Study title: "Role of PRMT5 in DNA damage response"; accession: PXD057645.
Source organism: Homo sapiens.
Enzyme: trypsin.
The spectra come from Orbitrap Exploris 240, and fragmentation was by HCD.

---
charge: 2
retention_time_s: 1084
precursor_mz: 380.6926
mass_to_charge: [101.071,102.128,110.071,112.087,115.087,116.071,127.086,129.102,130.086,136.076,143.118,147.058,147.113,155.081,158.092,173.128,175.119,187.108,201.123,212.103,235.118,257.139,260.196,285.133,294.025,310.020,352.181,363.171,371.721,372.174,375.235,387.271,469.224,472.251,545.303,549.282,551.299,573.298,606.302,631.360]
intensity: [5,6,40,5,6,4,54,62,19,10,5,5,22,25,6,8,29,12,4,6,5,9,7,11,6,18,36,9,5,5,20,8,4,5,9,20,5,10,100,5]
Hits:
1. GPGC[Propionamide]SLR (high, 90%)
Calculated mass: 759.3698 Da
Explained intensity: 51%
Bonds covered: 5 of 6
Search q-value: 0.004
Peak assignments:
y5: 606.302
a2: 127.086
y6++: 352.181
y1: 175.119
b2: 155.081
y4: 549.282
y3: 375.235
int SL-CO: 173.128
b3: 212.103
y1-NH3: 158.092
immonium R-NH3: 112.087
precursor-NH3++: 372.174
int SL: 201.123